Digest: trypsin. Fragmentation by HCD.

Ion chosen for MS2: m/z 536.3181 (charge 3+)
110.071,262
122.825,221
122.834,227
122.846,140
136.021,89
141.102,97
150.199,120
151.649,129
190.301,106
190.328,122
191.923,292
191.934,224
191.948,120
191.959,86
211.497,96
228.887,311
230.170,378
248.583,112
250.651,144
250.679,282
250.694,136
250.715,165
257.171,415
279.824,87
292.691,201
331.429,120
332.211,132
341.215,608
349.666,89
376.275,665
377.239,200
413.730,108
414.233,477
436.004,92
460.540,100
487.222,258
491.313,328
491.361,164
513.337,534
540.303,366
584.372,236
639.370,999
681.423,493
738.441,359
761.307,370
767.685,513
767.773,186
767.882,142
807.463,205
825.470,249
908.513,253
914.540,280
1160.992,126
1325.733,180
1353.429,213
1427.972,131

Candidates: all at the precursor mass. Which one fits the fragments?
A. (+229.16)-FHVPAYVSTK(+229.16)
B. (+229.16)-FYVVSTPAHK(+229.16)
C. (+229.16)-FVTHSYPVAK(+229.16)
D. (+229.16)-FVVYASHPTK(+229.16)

The answer is B.

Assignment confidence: confident, 99%
Assigned peaks: y1 376.28; y2 513.34; y2 2+ 257.17; y3 584.37; y3 2+ 292.69; y4 681.42; y4 2+ 341.22; b1 377.24; b2 540.30; b3 639.37; b4 738.44; b5 825.47; b5-H2O 807.46; b6-H2O 908.51; Imm-H 110.07; intact tag 230.17